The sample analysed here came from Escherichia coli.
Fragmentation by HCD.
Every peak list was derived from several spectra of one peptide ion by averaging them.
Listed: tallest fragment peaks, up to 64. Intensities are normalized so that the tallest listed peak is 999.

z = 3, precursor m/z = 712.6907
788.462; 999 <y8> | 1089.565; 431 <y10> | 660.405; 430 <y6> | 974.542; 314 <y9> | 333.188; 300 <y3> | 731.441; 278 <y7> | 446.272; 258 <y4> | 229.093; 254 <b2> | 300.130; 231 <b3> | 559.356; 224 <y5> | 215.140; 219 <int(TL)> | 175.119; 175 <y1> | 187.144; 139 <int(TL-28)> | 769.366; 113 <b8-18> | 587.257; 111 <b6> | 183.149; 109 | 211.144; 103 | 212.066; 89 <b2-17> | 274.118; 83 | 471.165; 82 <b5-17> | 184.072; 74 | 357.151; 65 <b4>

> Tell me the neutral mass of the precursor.
2135.050 Da, where the mass equals 3 times (m/z − 1.00728).

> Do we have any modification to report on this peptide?
Yes (oxidation on M10).

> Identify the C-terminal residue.
Residue: arginine (R).

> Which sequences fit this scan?
  NNAGMVVTLM[+15.9949]DWGATLLSAR - 95%

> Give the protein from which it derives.
Aldose 1-epimerase (galM, P0A9C3), residues 22 to 41.